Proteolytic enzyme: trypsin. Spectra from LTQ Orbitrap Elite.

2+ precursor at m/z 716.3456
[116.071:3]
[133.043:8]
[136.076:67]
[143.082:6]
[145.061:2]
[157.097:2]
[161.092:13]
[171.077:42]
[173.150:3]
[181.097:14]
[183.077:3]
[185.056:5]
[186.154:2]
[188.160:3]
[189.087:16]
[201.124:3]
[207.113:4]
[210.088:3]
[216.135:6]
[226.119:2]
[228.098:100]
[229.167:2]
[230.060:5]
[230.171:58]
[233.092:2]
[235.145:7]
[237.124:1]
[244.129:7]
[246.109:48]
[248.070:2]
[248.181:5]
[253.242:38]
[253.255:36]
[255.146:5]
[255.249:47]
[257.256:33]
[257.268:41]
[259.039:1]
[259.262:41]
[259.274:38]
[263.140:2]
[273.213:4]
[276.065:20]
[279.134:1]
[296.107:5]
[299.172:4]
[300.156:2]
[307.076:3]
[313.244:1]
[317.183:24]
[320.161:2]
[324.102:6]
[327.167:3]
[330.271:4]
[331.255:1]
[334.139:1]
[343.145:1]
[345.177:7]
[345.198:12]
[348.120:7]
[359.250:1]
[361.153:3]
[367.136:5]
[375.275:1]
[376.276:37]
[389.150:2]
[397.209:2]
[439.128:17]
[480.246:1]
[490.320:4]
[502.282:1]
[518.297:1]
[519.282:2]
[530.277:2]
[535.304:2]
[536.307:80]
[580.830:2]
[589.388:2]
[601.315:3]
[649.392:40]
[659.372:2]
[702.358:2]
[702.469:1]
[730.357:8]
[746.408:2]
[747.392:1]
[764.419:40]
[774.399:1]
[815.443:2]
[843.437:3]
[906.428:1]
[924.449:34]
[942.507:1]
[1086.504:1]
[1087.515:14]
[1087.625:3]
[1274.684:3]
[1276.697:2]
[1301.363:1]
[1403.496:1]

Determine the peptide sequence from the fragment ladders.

With m/z 716.3456 and charge 2+, the precursor has a neutral mass of 1430.677 Da.

For the y series, read from the C-terminus and start from water plus a proton (19.018):
y1 376.276: +357.258 = K(+229.16)
y2 536.307: +160.031 = C(+57.02)
y3 649.392: +113.085 = L/I
y4 764.419: +115.027 = D
y5 924.449: +160.030 = C(+57.02)
y6 1087.515: +163.066 = Y
Going from the last y ion to the whole peptide (MH+): 344.17 = a stretch that the mass alone does not identify

b series, read from the N-terminus, starting from a proton (1.007):
b2 189.087: +188.080 = a mass that would fit G + M, or S + T
b3 246.109: +57.022 = G
b4 345.177: +99.068 = V

That gives [188.080]GVYC(cam)DLC(cam)K(tmt); these steps do not settle the rest. Each L may be isoleucine.

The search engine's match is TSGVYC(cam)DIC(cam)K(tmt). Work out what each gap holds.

188.080: TS, 188.080 by calculation
Its calculated mass is 1430.674 Da, and the precursor gives 1430.677.

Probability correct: 0.99
Peak assignments:
* 228.10 = b3-H2O
* 536.31 = y2
* 136.08 = imm(Y)
* 230.17 = intact tag
* 246.11 = b3
* 171.08 = b2-H2O
* 649.39 = y3
* 764.42 = y4
* 376.28 = y1
* 924.45 = y5
* 317.18 = a4
* 276.07 = C(cam)D internal
* 439.13 = YC(cam)D internal
* 189.09 = b2
* 1087.52 = y6
* 161.09 = a2
* 133.04 = imm(C(cam))
* 235.15 = VY-CO internal
* 345.18 = b4
* 244.13 = SGV internal
* 324.10 = YC(cam) internal
* 296.11 = YC(cam)-CO internal
* 327.17 = b4-H2O
* 389.15 = C(cam)DI internal
* 145.06 = SG internal
* 157.10 = GV internal
* 248.07 = C(cam)D-CO internal
* 263.14 = VY internal
* 226.12 = SGV-H2O internal
* 746.41 = y4-H2O
* 519.28 = y2-NH3
* 320.16 = GVY internal
* 747.39 = y4-NH3
* 518.30 = y2-H2O
* 359.25 = y1-NH3